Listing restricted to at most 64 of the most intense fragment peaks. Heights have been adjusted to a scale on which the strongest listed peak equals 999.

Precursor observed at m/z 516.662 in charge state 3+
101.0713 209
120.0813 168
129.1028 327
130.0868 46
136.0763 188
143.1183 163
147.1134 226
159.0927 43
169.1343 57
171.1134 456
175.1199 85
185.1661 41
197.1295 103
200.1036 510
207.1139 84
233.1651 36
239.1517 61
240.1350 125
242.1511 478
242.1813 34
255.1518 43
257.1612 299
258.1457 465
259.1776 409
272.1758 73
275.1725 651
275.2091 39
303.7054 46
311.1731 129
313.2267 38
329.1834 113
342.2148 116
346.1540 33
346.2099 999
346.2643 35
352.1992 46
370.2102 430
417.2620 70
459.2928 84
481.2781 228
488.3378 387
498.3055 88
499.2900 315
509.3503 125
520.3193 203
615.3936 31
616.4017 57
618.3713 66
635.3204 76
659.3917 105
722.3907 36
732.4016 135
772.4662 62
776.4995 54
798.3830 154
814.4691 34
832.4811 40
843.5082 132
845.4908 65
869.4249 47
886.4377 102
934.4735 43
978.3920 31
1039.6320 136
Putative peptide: KALPVPVAINELKR
Match probability: 90%
Molecular formula: C71H126N20O18
Share of listed intensity explained: 11%
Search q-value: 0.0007
Measured neutral mass: 1546.964 Da
Assignments: 175.1199 = y(1) +R, 659.3917 = y(5), 772.4662 = y(6) +I, 843.5082 = y(7) +A, 1039.6320 = y(9) +PV, 520.3193 = y(9)++, 618.3713 = y(11)++ +PV, 313.2267 = b(3) +KAL, 509.3503 = b(5) +PV, 303.7054 = b(6)++ +P, 776.4995 = b(8) +VA, 197.1295 = b(4)-NH3++

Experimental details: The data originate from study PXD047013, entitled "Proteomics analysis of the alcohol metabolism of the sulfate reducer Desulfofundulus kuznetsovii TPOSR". Taxon: Desulfofundulus sp. TPOSR. Recorded for this sample: strain: TPOSR (DSM 110707); genome: GCF_011393055.1; material: cells; treatment: lactate (20 mM) as electron donor; time: mid-exponential phase. The sample was digested using trypsin. Fragmentation: HCD; instrument: Orbitrap Exploris 480.